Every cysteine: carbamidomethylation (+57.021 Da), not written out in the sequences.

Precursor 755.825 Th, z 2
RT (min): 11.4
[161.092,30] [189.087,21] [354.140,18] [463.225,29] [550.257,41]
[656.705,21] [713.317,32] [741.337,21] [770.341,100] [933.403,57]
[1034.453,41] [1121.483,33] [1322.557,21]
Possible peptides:
#1 TSGGSSTYGYSSNSR 99%
Chemical formula: C60H91N19O27
Calculated monoisotopic mass: 1509.6332 Da
Bonds covered: 8 of 14
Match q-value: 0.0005
Residues whose order the peaks leave open: T1-S2, G3-S5, S12-R15
Matched peaks:
m/z 161.09: a2
m/z 189.09: b2
m/z 463.23: y4
m/z 550.26: y5
m/z 713.32: y6
m/z 770.34: y7
m/z 933.40: y8
m/z 1034.45: y9
m/z 1121.48: y10
m/z 1322.56: y13

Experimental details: Sample conditions: material: biological traces on historical clothing; extract: SDS-PAGE single band, trypsin digest. Proteins were proteolysed with trypsin. The measurements were made on Orbitrap Astral.